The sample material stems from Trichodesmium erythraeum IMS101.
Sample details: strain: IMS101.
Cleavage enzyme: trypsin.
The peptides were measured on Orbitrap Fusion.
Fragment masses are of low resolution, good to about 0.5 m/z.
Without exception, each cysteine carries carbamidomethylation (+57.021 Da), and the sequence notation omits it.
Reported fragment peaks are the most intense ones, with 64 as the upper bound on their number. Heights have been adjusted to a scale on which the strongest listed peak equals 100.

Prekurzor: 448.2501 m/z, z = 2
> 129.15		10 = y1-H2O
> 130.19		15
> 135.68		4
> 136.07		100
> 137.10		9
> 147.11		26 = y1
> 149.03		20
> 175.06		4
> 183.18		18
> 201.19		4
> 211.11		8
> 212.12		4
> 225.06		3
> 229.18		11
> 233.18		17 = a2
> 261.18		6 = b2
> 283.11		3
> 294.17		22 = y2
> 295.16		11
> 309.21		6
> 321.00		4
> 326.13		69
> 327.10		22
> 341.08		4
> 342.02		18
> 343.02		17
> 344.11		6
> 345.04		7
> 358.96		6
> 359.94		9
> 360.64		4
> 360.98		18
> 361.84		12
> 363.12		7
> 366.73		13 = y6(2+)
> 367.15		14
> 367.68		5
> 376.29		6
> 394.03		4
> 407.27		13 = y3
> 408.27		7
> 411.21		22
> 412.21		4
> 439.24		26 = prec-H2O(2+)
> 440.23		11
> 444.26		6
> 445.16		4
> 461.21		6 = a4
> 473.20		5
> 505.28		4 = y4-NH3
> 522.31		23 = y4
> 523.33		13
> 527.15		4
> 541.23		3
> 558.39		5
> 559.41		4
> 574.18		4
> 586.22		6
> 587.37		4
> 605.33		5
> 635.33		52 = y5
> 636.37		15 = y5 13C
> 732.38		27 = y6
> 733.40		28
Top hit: YPLDLFK
ID confidence: very strong, 99%
Elemental formula: C45H66N8O11
Share of listed intensity explained: 31%
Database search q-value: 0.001
Organism: Trichodesmium erythraeum
Precursor neutral mass: 894.486 Da